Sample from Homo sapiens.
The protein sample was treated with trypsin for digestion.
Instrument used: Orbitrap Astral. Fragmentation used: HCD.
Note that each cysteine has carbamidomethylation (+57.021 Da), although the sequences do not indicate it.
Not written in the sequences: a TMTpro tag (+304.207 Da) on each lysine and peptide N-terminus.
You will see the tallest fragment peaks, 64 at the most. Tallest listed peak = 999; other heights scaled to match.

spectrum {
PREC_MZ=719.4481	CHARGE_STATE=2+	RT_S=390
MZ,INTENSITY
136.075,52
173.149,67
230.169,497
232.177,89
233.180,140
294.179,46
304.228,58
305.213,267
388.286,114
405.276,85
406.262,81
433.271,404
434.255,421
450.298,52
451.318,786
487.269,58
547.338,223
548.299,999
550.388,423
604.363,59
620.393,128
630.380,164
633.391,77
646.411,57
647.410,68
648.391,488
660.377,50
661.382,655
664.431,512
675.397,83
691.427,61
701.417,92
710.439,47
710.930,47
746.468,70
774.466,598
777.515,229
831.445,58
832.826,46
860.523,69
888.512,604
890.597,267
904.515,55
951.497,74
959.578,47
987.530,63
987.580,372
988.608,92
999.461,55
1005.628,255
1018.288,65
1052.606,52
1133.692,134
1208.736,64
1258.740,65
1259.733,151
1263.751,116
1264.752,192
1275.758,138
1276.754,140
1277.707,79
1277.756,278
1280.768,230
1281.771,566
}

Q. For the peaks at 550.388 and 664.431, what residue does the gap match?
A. Measured gap 114.043 versus residue mass 114.043: a match to asparagine (N).

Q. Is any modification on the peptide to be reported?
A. None.

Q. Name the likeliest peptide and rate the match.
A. QDLLNVK (prob. 99%)

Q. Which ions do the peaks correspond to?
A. 305.21 = tag ion; 405.28 = a1; 433.27 = b1; 451.32 = y1; 548.30 = b2; 550.39 = y2; 633.39 = a3; 647.41 = y3-NH3; 661.38 = b3; 664.43 = y3; 710.44 = prec-H2O^2+; 710.93 = prec-NH3^2+; 746.47 = a4; 774.47 = b4; 777.52 = y4; 888.51 = b5; 890.60 = y5; 959.58 = a6; 987.58 = b6; 1005.63 = y6

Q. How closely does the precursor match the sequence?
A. The error is -2.2 ppm relative to the theoretical m/z of 719.4497.